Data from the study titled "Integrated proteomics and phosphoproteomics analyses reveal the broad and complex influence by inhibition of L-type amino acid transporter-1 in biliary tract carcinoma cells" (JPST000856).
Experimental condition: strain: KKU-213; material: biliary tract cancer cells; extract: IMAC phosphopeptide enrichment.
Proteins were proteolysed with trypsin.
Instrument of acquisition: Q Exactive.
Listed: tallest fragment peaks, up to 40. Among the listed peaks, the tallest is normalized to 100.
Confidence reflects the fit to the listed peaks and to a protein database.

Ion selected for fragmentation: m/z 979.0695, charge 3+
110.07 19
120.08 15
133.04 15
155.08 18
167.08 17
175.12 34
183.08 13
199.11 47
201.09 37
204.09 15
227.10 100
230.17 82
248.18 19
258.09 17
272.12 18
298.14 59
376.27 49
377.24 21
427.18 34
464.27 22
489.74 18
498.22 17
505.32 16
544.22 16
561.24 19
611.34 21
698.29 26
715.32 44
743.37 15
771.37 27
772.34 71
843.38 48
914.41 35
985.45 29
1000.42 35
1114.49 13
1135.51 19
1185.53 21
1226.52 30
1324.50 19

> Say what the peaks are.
{"imm F": 120.08, "imm C(cam)": 133.04, "int GP": 155.08, "y1+": 175.12, "int EA-H2O": 183.08, "int PE-CO": 199.11, "int EA": 201.09, "int PE": 227.10, "tag ion": 230.17, "int PC(cam)": 258.09, "y4-H2O++": 272.12, "int PEA": 298.14, "b1+": 377.24, "int EPEA": 427.18, "b2+": 464.27, "int PEAEA": 498.22, "y4-NH3+": 544.22, "y4+": 561.24, "b3+": 611.34, "y6-NH3+": 698.29, "y6+": 715.32, "a4+": 743.37, "b4+": 771.37, "y7+": 772.34, "y8+": 843.38, "y9+": 914.41, "y10+": 985.45, "b6-H3PO4+": 1000.42, "y11+": 1114.49, "y12+": 1185.53, "b8-H3PO4+": 1226.52, "b8+": 1324.50}

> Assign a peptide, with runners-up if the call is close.
(tmt)-FSFC(cam)C(cam)S(ph)PEPEAEAEAAAGPGPC(cam)ER (confident)

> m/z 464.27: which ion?
Assignment for m/z 464.27: b2+, i.e. the first 2 residues (FS), charge 1+.